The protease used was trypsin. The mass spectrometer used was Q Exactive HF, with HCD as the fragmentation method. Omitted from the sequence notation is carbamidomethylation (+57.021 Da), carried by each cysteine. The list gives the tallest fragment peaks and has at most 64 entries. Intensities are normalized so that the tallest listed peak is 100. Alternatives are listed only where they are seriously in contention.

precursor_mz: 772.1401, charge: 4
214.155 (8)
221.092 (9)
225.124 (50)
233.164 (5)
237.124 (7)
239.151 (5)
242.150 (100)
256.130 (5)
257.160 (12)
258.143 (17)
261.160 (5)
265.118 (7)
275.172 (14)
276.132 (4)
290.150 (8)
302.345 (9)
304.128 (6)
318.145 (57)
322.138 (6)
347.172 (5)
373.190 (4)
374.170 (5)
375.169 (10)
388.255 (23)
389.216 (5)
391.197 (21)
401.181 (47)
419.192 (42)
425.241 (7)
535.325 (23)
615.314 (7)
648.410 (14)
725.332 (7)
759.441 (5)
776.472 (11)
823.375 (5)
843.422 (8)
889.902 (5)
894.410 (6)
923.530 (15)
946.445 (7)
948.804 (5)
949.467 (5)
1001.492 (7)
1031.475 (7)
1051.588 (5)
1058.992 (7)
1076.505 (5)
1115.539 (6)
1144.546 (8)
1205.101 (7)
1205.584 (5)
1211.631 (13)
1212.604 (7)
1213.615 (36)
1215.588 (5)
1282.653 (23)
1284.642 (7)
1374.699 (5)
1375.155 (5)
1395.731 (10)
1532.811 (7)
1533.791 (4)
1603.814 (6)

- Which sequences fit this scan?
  {"IQPGYTPVIDCHTAHIACQFQLFLQK": 0.99}

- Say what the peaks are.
  275.172,y2
388.255,y3
535.325,y4
648.410,y5
776.472,y6
923.530,y7
1051.588,y8
1211.631,y9
1282.653,y10
1395.731,y11
1532.811,y12
1603.814,y13
1001.492,y16(2+)
1058.992,y17(2+)
1115.539,y18(2+)
1213.615,y20(2+)
948.804,y24(3+)
242.150,b2
257.160,y2-H2O
258.143,y2-NH3
759.441,y6-NH3
1205.101,y20-NH3(2+)
225.124,b2-NH3
214.155,a2
221.092,internal GY
233.164,internal LF-CO
237.124,internal YT-CO
261.160,internal LF
265.118,internal YT
276.132,internal QF
304.128,internal GYT-H2O
318.145,internal PGY
322.138,internal GYT
389.216,internal FQL
419.192,internal PGYT
425.241,internal PVID
615.314,internal PGYTPV

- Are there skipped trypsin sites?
  The peptide contains none.